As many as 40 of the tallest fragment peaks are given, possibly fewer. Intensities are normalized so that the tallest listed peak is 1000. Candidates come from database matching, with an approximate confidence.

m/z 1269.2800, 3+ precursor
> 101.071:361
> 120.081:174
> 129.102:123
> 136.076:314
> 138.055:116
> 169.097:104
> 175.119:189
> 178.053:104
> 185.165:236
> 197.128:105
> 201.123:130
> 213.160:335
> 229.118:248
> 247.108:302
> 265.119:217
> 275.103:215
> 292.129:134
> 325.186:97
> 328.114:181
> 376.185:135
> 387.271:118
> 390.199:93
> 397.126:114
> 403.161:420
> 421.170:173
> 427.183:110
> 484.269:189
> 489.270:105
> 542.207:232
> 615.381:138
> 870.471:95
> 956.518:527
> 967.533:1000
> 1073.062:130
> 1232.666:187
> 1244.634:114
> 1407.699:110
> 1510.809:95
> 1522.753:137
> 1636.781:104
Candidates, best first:
1) EYQLNDSAAYYLN(deam)DLERIAQSDYIPTQQDVLR, probability 85%
Modifications: deamidation on N13
Molecular formula: C167H253N43O59
Precursor mass error: +1.7 ppm
Backbone bonds with an ion: 9 of 31
From protein: Guanine nucleotide-binding protein G(i) subunit alpha-2 (GNAI2, P04899)
Fragment annotation: 956.518 [y8], 403.161 [b3-18], 101.071 [imm. Q], 136.076 [imm. Y], 265.119 [a2], 275.103 [b2-18], 175.119 [y1], 1232.666 [y10], 421.170 [b3], 1073.062 [y18^2], 387.271 [y3], 1244.634 [y21^2], 1407.699 [y23^2], 1636.781 [y28^2]

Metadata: Species: Homo sapiens. Sample conditions: material: peripheral blood mononuclear cells; treatment: inflammatory stimulation; extract: nuclear proteins; method: Q Exactive LC-MS/MS. enzyme=trypsin. Method used for fragmentation: HCD.